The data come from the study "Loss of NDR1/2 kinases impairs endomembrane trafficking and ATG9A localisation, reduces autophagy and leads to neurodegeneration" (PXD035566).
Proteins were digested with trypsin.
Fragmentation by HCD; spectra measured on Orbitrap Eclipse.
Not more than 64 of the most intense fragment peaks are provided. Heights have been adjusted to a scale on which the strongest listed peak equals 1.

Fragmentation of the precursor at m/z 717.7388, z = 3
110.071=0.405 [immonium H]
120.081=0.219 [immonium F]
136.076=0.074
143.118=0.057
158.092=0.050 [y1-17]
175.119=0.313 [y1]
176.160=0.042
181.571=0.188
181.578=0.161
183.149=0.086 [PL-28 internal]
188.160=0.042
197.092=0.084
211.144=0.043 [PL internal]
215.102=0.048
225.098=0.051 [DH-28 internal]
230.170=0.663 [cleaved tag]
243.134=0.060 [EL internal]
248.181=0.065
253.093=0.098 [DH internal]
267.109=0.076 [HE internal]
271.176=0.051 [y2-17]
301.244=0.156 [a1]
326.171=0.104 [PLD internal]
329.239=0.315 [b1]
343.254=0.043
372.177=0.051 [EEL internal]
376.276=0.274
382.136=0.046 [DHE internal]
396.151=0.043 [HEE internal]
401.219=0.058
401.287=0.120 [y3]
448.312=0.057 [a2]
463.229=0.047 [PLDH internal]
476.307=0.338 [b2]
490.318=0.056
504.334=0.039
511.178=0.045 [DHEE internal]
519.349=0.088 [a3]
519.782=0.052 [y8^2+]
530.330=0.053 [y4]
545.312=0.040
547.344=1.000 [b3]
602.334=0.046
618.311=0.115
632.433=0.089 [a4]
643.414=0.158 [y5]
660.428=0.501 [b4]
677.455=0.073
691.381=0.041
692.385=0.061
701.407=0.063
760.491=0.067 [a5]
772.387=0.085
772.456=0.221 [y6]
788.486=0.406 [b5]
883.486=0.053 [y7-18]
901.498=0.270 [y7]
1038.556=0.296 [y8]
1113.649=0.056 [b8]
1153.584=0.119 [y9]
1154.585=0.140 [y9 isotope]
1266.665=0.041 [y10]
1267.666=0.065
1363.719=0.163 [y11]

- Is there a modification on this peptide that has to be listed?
  Yes. Modification(s): a TMT 6/10/11-plex tag on the N-terminus.

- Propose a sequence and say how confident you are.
  [TMT6plex]-VFALQPLDHEELELLR, 0.99

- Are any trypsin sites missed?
  Missed cleavages: none.

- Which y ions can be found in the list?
  y1, y3, y4, y5, y6, y7, y8, y9, y10 and y11.

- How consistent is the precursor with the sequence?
  The error is +0.3 ppm relative to the theoretical m/z of 717.7386.

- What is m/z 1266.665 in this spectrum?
  What appears at m/z 1266.665 is y10, namely the last 10 residues (LDHEELELLR), charge 1+.